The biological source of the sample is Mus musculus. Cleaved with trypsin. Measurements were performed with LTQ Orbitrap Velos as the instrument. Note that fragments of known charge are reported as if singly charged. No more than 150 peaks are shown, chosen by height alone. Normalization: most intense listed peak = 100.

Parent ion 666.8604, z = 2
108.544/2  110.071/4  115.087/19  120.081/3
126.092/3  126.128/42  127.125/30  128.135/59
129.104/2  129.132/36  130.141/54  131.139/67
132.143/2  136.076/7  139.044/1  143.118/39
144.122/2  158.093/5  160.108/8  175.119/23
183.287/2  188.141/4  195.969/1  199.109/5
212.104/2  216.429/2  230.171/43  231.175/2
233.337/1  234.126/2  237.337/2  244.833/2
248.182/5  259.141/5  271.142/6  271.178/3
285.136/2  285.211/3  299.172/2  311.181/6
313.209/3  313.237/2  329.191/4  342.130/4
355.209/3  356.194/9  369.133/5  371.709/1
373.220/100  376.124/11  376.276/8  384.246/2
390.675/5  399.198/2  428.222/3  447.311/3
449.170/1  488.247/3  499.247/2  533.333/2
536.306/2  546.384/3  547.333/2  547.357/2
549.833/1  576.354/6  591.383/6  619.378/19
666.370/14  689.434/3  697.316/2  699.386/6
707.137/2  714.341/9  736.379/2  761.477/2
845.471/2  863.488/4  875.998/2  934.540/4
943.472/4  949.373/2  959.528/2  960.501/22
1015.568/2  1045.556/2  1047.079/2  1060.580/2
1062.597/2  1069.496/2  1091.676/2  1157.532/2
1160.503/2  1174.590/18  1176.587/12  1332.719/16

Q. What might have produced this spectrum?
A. NFK(tmt)PEDPTR - 0.98

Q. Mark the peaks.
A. 120.081 -> F immonium, 126.128 -> reporter ion, 127.125 -> reporter ion, 128.135 -> reporter ion, 129.132 -> reporter ion, 130.141 -> reporter ion, 131.139 -> reporter ion, 132.143 -> reporter ion isotope, 158.093 -> y1-NH3, 175.119 -> y1, 230.171 -> whole tag, 231.175 -> whole tag isotope, 234.126 -> a2, 259.141 -> y2-NH3, 342.130 -> int. PED, 355.209 -> y3-H2O, 356.194 -> y3-NH3, 373.220 -> y3, 488.247 -> y4, 536.306 -> y7^2, 591.383 -> a3, 619.378 -> b3, 697.316 -> y6-NH3, 699.386 -> int. K(tmt)PED, 714.341 -> y6, 845.471 -> b5, 943.472 -> b6-NH3, 960.501 -> b6, 1332.719 -> precursor

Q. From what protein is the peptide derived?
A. Dynamin-3 (Dnm3, Q8BZ98), residues 316 to 324.